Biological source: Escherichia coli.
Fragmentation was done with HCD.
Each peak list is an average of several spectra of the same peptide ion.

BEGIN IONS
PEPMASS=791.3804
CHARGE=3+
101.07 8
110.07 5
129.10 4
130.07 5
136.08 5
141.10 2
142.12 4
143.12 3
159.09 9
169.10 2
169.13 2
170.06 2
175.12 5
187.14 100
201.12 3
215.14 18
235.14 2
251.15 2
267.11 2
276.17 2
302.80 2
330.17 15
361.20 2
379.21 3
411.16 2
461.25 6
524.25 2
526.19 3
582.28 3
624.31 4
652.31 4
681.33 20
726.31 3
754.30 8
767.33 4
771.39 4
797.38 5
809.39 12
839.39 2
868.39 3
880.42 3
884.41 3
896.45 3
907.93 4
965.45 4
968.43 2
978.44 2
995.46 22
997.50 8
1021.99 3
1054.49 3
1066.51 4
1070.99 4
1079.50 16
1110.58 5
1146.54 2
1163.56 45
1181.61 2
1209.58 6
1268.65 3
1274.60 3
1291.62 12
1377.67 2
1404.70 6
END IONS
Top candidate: TIDLDSGEHLQPAWQGYGQTR
Reliability: 0.99
Modified residues: none
Elemental formula: C103H154N30O35
Calculated monoisotopic mass: 2371.1193 Da
Matched intensity: 75%
Bonds covered: 16 of 20
Order taken from the database: T1-I2, S6-E8, G18-Q19
Peak identities: y1 at 175.12; y2 at 276.17; y4 at 461.25; y5 at 624.31; y6 at 681.33; y7 at 809.39; y9 at 1066.51; y10 at 1163.56; y10^2 at 582.28; y11 at 1291.62; y12 at 1404.70; y13^2 at 771.39; y16^2 at 907.93; y17^2 at 965.45; y18^2 at 1021.99; y19^2 at 1079.50; b2 at 215.14; b3 at 330.17; b9 at 968.43; b11 at 1209.58; b13 at 1377.67; y8-NH3 at 978.44; y10-NH3 at 1146.54; y11-NH3 at 1274.60; y19-NH3^2 at 1070.99; a2 at 187.14; internal-PA-CO at 141.10; internal-PA at 169.10; internal-HL at 251.15; internal-EH at 267.11; internal-HLQ at 379.21; internal-SGEH at 411.16; imm. Q at 101.07; imm. H at 110.07; imm. Y at 136.08; imm. W at 159.09